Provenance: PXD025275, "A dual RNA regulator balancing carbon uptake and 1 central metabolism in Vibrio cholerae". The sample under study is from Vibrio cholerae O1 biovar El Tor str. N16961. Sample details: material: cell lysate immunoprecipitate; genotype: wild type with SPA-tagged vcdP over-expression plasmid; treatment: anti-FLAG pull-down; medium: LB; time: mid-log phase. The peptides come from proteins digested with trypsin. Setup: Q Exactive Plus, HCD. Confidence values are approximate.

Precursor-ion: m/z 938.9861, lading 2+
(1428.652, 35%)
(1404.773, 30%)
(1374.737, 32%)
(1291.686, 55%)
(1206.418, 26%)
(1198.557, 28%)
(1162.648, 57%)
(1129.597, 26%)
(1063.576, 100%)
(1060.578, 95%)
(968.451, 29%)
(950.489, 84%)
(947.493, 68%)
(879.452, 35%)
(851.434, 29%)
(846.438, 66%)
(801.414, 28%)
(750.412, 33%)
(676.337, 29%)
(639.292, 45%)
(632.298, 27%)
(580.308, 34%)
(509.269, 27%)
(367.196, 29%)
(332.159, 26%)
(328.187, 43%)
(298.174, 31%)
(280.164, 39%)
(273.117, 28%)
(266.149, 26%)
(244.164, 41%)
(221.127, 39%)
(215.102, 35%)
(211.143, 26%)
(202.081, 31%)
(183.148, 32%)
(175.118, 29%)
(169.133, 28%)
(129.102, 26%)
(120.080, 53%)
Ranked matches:
1) SNAEALEVIAEAVAAAGYK - 0.99
Intensity explained: 36%
Peaks accounted for: y11 at 1063.58, y10 at 950.49, y12 at 1162.65, y13 at 1291.69, y9 at 879.45, y6 at 580.31, y8 at 750.41, b2 at 202.08, y14 at 1404.77, y3 at 367.20, b3 at 273.12, y5 at 509.27, y1-18 at 129.10